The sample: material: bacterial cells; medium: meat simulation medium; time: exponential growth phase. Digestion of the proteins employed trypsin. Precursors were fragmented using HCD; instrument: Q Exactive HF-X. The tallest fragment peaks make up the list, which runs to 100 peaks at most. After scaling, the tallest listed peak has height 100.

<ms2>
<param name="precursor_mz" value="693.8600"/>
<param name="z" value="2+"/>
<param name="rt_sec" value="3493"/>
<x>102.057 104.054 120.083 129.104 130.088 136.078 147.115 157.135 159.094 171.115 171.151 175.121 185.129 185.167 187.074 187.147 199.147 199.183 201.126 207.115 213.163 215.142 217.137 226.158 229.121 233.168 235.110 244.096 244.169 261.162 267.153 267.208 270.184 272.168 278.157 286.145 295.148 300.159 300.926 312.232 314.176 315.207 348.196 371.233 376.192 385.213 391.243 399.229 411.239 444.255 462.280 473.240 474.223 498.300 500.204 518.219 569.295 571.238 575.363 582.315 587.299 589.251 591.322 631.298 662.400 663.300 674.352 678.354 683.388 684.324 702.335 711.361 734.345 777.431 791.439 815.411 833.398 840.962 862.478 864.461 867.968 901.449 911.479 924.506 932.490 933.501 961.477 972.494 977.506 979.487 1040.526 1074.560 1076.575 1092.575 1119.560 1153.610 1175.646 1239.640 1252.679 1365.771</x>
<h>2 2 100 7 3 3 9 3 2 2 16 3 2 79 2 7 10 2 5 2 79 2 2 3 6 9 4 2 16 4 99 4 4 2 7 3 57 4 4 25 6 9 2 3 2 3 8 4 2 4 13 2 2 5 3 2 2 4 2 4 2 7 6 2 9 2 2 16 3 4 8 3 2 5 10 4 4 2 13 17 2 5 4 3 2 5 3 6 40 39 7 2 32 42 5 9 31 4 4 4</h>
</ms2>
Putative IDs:
  FFIDSDSIALMK (confidence 99%)
Molecular formula: C64H99N13O19S
Monoisotopic mass: 1385.6901 Da
Matched peaks: 104.05 [Imm-M], 120.08 [Imm-F], 129.10 [y1-H2O], 130.09 [y1-NH3], 147.12 [y1], 157.14 [IA-CO internal], 185.13 [IA internal], 201.13 [SI internal], 229.12 [ID internal], 233.17 [FI-CO internal], 261.16 [FI internal], 267.15 [a2], 278.16 [y2], 295.15 [b2], 376.19 [FID internal], 391.24 [y3], 462.28 [y4], 575.36 [y5], 662.40 [y6], 777.43 [y7], 864.46 [y8], 961.48 [y9-H2O], 979.49 [y9], 1074.56 [y10-H2O], 1092.58 [y10], 1239.64 [y11]